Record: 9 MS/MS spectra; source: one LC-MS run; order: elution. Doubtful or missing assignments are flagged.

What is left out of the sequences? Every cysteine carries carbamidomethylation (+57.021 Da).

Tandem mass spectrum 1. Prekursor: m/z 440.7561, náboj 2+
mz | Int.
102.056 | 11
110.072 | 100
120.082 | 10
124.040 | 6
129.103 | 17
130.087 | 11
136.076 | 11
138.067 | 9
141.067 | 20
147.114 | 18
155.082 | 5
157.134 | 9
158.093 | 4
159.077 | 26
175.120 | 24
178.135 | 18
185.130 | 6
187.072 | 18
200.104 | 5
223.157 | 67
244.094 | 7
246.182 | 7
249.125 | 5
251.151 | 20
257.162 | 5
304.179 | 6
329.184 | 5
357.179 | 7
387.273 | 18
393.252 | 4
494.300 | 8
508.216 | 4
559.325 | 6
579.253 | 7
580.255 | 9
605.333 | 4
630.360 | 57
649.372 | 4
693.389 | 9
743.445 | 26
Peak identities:
mz,ion
175.120,y1 +R
387.273,y3 +LV
559.325,y5 +GD
630.360,y6 +A
743.445,y7 +I
251.151,b2 +HI
158.093,y1-NH3
257.162,y2-NH3
304.179,b3-H2O
223.157,a2
157.134,internal IA-CO
185.130,internal IA
244.094,internal AGD
357.179,internal IAGD
110.072,immonium H
Call: HIAGDLVR (prob. 0.99)
Modifications: none; Protein match: Ubiquinone biosynthesis protein (CAALFM_C700300WA, A0A1D8PQJ9); Residues: 225-232; Order not shown by the fragments: G4-D5, L6-V7

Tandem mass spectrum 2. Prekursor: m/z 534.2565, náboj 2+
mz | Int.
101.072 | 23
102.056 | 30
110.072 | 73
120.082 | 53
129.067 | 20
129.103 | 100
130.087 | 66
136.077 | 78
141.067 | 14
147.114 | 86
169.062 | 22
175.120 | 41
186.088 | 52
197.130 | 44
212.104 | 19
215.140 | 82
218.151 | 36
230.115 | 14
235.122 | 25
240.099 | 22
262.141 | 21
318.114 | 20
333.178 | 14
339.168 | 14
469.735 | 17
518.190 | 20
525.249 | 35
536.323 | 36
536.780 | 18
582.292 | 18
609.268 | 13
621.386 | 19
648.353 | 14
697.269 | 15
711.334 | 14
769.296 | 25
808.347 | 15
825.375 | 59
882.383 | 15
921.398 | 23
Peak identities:
mz,ion
147.114,y1 +K
262.141,y2 +D
711.334,y6
825.375,y7 +N
469.735,y8(2+) +L
921.398,b8
129.103,y1-H2O
130.087,y1-NH3
808.347,y7-NH3
339.168,b3-H2O
102.056,a1
215.140,a2
525.249,precursor-H2O(2+)
101.072,immonium Q
Call: ELNEGLQDK and a sodium ion in place of a proton (+21.982 Da), position not fixed by the fragments (prob. 0.90)
Protein match: Oleate-induced peroxisomal protein POX18 (CAALFM_C301420CA, Q5AJ84); Residues: 16-24

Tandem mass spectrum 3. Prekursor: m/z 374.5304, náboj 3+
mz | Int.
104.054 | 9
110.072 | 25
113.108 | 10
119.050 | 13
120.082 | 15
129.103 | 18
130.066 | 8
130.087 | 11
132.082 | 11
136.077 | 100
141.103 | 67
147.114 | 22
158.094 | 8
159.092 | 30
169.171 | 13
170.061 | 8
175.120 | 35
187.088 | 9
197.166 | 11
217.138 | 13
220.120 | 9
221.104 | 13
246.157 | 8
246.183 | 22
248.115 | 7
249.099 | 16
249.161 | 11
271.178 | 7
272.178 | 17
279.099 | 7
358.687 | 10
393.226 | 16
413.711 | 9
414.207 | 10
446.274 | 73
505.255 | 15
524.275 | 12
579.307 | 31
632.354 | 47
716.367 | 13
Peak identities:
mz,ion
175.120,y1 +R
246.157,y2 +A
393.226,y3 +F
579.307,y4 +W
716.367,y5 +H
358.687,y5(2+)
158.094,y1-NH3
414.207,y6-NH3(2+)
249.161,a2
110.072,immonium H
120.082,immonium F
136.077,immonium Y
159.092,immonium W
Call: YIQHWFAR via the M+1 peak (prob. 0.99)
Modifications: none; Protein match: Dolichyl-phosphate-mannose--protein mannosyltransferase 2 (PMT2, Q5ADM9); Residues: 285-292; Order not shown by the fragments: Y1-Q3

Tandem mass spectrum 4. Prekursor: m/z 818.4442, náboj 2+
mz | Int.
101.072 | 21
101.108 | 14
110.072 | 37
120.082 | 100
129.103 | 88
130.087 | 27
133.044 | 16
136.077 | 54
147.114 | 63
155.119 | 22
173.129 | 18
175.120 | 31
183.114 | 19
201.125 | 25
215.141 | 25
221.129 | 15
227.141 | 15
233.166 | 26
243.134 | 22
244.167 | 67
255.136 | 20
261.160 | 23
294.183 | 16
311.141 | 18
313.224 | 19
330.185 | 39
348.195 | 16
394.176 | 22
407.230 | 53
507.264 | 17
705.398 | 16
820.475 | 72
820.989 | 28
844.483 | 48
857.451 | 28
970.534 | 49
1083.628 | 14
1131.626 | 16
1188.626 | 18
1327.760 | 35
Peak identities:
mz,ion
147.114,y1 +K
244.167,y2 +P
407.230,y3 +Y
705.398,y6 +IGQ
1188.626,y10
201.125,b2 +VT
348.195,b3 +F
129.103,y1-H2O
130.087,y1-NH3
227.141,y2-NH3
183.114,b2-H2O
330.185,b3-H2O
173.129,a2
101.072,immonium Q
101.108,immonium K
110.072,immonium H
120.082,immonium F
136.077,immonium Y
Call: VTFVFAHQIGQYPK via the M+1 peak (prob. 0.99)
Modifications: none; Protein match: Acetyl-CoA carboxylase (ACC1, A0A1D8PRR7); Residues: 1303-1316; Order not shown by the fragments: V1-T2, F5-Q8, I9-Q11

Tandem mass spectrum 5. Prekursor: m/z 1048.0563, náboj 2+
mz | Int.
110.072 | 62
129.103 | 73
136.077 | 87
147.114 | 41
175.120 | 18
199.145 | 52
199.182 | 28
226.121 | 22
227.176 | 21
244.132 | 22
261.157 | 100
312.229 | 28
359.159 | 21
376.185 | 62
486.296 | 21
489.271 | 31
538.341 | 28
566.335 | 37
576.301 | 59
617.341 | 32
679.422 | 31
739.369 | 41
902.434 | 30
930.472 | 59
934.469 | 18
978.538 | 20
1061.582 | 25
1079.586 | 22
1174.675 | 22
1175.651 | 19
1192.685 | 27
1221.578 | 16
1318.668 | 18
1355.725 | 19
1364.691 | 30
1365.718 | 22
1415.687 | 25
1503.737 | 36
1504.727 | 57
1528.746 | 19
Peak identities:
mz,ion
147.114,y1 +K
261.157,y2 +N
376.185,y3 +D
489.271,y4 +I
576.301,y5 +S
739.369,y6 +Y
902.434,y7 +Y
1415.687,y12
934.469,y16(2+)
227.176,b2 +LL
566.335,b5 +TTH
679.422,b6 +L
978.538,b9 +NNA
1079.586,b10 +T
1192.685,b11 +L
1355.725,b12 +Y
129.103,y1-H2O
244.132,y2-NH3
359.159,y3-NH3
1061.582,b10-H2O
1174.675,b11-H2O
1175.651,b11-NH3
199.182,a2
538.341,a5
110.072,immonium H
136.077,immonium Y
Call: LLTTHLNNATLYYSIDNK via the M+1 peak (prob. 0.99)
Modifications: none; Protein match: Phosphatidylinositol-3-phosphatase (SAC1, A0A1D8PEV5); Residues: 112-129; Order not shown by the fragments: T3-H5, N7-A9

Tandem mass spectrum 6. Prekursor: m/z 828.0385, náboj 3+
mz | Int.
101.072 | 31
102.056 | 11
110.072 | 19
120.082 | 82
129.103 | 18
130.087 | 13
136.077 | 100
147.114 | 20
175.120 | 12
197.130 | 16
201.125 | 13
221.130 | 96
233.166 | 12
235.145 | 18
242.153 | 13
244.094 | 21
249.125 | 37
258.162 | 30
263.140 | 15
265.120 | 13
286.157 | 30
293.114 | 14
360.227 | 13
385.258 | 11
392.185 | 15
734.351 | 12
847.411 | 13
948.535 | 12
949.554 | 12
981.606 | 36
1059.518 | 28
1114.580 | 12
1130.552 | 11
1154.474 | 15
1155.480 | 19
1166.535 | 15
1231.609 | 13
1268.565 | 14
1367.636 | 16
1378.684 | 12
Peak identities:
mz,ion
147.114,y1 +K
734.351,y6
1059.518,y9 +PDL
1130.552,y10 +A
1231.609,y11 +T
1378.684,y12 +F
249.125,b2 +TF
129.103,y1-H2O
130.087,y1-NH3
221.130,a2
244.094,internal DQ
265.120,internal YE-CO
293.114,internal YE
101.072,immonium Q
102.056,immonium E
110.072,immonium H
120.082,immonium F
136.077,immonium Y
Call: TFYEGDDQFFTAPDLHYDATK via the M+1 peak (prob. 0.45); TFYEGDDQFFTAPDIHYDATK via the M+1 peak (prob. 0.45)

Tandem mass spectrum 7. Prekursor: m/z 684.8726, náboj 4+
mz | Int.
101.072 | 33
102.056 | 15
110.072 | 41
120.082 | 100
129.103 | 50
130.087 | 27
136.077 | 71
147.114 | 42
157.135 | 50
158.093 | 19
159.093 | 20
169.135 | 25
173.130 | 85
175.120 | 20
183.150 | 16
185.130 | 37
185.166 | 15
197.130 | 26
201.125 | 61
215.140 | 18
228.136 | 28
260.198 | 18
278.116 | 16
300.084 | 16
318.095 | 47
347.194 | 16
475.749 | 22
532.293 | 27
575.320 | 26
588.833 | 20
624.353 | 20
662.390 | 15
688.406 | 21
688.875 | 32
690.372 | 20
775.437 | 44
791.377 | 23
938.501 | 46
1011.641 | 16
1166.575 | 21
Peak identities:
mz,ion
147.114,y1 +K
347.194,y3 +AE
690.372,b6
475.749,b8(2+) +PY
532.293,b9(2+) +I
588.833,b10(2+) +I
624.353,b11(2+) +A
688.875,b12(2+) +E
129.103,y1-H2O
130.087,y1-NH3
175.120,b3-H2O(2+)
101.072,immonium Q
102.056,immonium E
110.072,immonium H
136.077,immonium Y
Call: RLPADHPYIIAEISDINEQVIAEK via the M+2 peak (prob. 0.90)
Modifications: none; Protein match: Hgt17p (HGT17, A0A1D8PL74); Residues: 284-307; Order not shown by the fragments: R1-H6, P7-Y8, I13-I21, A22-E23

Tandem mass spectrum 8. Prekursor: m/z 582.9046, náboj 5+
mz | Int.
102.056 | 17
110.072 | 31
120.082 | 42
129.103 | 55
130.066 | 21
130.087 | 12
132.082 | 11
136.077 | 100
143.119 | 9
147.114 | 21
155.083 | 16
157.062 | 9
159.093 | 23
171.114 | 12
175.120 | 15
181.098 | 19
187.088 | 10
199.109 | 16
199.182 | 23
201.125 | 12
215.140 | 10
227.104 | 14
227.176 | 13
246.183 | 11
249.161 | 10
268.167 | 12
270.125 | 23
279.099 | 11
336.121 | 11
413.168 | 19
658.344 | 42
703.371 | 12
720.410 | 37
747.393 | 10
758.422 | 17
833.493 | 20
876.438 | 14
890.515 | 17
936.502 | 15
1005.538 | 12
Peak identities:
mz,ion
147.114,y1 +K
747.393,y6
876.438,y7 +E
703.371,y12(2+)
1005.538,y17(2+)
129.103,y1-H2O
130.087,y1-NH3
102.056,a1
268.167,internal PGI
110.072,immonium H
120.082,immonium F
136.077,immonium Y
159.093,immonium W
Call: EWLYLHGFIDTKPGIYVEDLDKEK via the M+2 peak (prob. 0.60)

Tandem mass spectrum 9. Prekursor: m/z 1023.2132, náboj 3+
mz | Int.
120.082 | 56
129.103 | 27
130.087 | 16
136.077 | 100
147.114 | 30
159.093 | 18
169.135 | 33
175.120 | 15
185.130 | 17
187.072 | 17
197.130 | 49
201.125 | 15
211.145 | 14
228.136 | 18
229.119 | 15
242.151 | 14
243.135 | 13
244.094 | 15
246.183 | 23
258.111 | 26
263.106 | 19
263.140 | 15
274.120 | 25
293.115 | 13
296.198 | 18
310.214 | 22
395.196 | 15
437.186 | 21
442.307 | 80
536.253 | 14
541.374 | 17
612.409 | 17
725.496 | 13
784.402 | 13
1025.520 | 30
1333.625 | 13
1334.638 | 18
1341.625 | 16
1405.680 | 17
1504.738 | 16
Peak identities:
mz,ion
147.114,y1 +K
246.183,y2 +V
442.307,y4 +PV
541.374,y5 +V
612.409,y6 +A
725.496,y7 +L
187.072,b2 +DA
258.111,b3 +A
1025.520,b10
129.103,y1-H2O
130.087,y1-NH3
228.136,internal AGV
296.198,internal VPV
136.077,immonium Y
Call: DAAANEVLQILDYYAGVYEELLAVPVVK via the M+2 peak (prob. 0.90)
Modifications: none; Protein match: proline--tRNA ligase (CAALFM_C703660CA, Q59R20); Residues: 354-381; Order not shown by the fragments: D1-A2, A4-I10, L11-L21, P25-V26

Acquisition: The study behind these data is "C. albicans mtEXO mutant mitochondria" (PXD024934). The biological material was derived from Candida albicans. Conditions of this sample: material: isolated mitochondria; extract: FASP trypsin digest. Protease for the digest: trypsin. Acquisition details: instrument LTQ Orbitrap Elite, fragmentation HCD.